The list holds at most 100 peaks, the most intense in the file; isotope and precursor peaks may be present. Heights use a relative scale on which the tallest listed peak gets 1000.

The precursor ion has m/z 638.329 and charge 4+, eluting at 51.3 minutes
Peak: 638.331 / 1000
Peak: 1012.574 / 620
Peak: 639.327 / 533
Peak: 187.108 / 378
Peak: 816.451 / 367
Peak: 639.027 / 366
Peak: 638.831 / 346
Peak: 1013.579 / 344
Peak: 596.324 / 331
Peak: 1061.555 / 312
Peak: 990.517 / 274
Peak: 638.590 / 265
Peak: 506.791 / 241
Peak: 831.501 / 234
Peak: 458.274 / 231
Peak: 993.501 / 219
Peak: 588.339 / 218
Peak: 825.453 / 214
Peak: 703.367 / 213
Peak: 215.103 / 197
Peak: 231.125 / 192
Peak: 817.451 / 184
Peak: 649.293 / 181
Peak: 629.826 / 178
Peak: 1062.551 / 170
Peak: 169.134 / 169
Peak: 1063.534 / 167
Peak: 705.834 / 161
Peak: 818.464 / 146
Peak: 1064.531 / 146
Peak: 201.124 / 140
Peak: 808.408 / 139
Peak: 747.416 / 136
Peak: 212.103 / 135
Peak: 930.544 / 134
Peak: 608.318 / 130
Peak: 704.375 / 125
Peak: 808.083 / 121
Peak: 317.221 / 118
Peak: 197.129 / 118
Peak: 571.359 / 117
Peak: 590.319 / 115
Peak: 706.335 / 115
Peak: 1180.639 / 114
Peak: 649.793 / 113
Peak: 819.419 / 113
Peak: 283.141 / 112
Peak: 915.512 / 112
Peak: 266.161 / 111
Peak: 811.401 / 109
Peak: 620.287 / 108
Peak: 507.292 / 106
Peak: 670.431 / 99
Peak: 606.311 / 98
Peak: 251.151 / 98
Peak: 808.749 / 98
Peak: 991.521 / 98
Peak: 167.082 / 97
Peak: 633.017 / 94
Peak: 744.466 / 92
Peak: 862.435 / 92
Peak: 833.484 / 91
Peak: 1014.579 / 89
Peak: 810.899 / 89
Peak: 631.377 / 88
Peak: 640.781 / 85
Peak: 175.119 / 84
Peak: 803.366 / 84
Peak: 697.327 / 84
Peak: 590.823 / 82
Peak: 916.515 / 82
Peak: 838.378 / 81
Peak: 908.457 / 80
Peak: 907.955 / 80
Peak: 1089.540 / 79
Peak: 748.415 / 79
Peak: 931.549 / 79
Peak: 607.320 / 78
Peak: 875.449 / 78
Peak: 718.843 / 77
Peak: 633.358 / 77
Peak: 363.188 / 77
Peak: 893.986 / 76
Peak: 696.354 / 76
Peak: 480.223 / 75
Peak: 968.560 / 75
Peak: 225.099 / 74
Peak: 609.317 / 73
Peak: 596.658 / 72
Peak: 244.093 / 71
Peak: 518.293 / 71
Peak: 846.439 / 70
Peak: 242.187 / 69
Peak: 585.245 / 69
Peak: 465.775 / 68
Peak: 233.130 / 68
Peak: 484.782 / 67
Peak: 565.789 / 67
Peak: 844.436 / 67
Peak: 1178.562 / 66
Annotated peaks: y_2-H2O 242.187; b_2 266.161; y_3 317.221; int(HDNI) 480.223; y_10 2+ 506.791; y_10 2+ 13C 507.292; y_6 588.339; y_22 4+ 606.311; b_5 608.318; b_5 13C 609.317; b_11-NH3 2+ 640.781; b_11 2+ 649.293; b_11 2+ 13C 649.793; b_12-NH3 2+ 697.327; y_7 703.367; y_7 13C 704.375; b_12 2+ 705.834; b_12 2+ 13C 706.335; y_22 3+ 808.083; y_8 816.451; y_8 13C 817.451; y_17 2+ 907.955; y_17 2+ 13C 908.457; y_9 915.512; y_9 13C 916.515; y_10 1012.574; y_10 13C 1013.579; y_10 13C2 1014.579
Peptide: KHDNIKDDSEDLKPVIDGVDGIK
Reliability: 0.90
Calculated mass: 2549.2973 Da; Bond coverage: 12 of 22; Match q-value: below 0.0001; Measured neutral mass: 2549.287 Da; Stretches of unproven order: D3-I5, D7-D11, G18-D20, G21-K23
Likely co-fragmented peptide: KHLEINPDHSIIETLR (3+), giving y_1 175.119; y_4 518.293; y_5 631.377; y_6 744.466; y_7 831.501; y_8 968.560; y_10 1180.639

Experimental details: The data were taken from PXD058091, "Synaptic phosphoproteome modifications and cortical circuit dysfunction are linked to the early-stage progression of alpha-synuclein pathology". Sample: Mus musculus. Recorded for this sample: strain: C57; material: sensorimotor cortex homogenate; treatment: alpha-synuclein preformed fibrils; time: 3 months post-injection; extract: phosphopeptide enrichment (PolyMAC). The digesting enzyme was trypsin. Fragment spectra were generated by HCD and measured on Orbitrap Fusion Lumos.